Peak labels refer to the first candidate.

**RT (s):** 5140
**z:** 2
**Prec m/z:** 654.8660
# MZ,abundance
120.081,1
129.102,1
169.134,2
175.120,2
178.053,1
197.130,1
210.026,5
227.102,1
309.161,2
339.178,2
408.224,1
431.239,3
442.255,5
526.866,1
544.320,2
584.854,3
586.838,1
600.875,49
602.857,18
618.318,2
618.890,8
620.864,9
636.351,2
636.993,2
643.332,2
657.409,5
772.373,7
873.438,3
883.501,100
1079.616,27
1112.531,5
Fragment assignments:
883.501 → y9
1079.616 → y11
657.409 → y7
442.255 → y9²⁺
431.239 → y5
169.134 → int PV-CO
544.320 → y6
309.161 → b4-H2O
175.120 → y1
197.130 → int PV
408.224 → b5-H2O
227.102 → int PE
Best candidate: GATPVPELLAGGAR
Chance of being right: 0.90
Modified residues: none; Elemental formula: C57H97N17O18; Mass error: -1.8 ppm; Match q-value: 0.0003; Protein: Uncharacterized protein (CHLRE_16g680600v5, A0A2K3CV40); Protein's organism: Chlamydomonas reinhardtii; Observed mass: 1307.717 Da; Residues the ladder does not order: G1-T3, P4-V5, P6-E7, A10-A13

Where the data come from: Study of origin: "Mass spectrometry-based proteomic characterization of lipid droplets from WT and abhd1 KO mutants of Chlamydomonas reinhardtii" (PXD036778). The sample originates from Chlamydomonas reinhardtii. Lipid droplets isolated by sucrose gradient flotation from French-press lysed N-starved cells, detergent and salt washed, trypsin digested, nanoLC-MS/MS on Q Exactive HF, label-free. The sample: material: isolated lipid droplets; treatment: nitrogen starvation; genotype: wild type. Peptides were produced with trypsin as the protease. The experiment used Q Exactive HF as its mass spectrometer.